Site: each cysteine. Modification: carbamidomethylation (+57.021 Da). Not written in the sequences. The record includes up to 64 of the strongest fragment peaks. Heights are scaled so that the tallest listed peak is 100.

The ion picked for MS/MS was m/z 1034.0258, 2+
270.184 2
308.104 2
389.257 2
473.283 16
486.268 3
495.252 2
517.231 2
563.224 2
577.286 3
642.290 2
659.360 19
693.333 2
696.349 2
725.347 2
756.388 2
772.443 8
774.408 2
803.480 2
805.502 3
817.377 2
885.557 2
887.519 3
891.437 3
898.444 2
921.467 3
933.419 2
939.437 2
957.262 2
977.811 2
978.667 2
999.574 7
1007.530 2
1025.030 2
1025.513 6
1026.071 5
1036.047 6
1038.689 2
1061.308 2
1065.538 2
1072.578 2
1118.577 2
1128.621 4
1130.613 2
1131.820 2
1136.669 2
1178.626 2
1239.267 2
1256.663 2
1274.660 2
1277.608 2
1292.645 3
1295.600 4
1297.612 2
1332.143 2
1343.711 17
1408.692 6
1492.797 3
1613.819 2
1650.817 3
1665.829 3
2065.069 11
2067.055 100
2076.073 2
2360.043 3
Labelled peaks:
| m/z | ion |
|---|---|
| 2067.055 | p |
| 659.360 | y5 |
| 1343.711 | y11 |
| 473.283 | y4 |
| 772.443 | y6 |
| 999.574 | y8 |
| 1408.692 | b12 |
| 1025.513 | p-NH3++ |
| 1295.600 | b11 |
| 1128.621 | y9 |
| 1650.817 | y13 |
| 1665.829 | b14 |
| 577.286 | b5 |
| 939.437 | b8 |
| 817.377 | y13-NH3++ |
| 1025.030 | p-H2O++ |
| 1256.663 | y10 |
| 270.184 | b3 |
| 1277.608 | b11-H2O |
Candidate sequences:
1. LGVFCFSQENIIWANLR (confidence 99%)
Chemical formula: C95H143N25O25S; Theoretical neutral mass: 2066.0408 Da; Error: -1.8 ppm; Matched intensity: 65%; Bond coverage: 11 of 16; From protein: Cartilage oligomeric matrix protein (COMP, P49747); Position in protein: 722-738; Taxon: Homo sapiens; Neutral mass: 2066.037 Da; Stretches of unproven order: L1-V3, N10-I11, N15-R17

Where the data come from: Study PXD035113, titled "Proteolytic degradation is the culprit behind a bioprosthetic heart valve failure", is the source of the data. The sample originates from Homo sapiens. The protein sample was treated with trypsin for digestion. MS/MS acquired on maXis.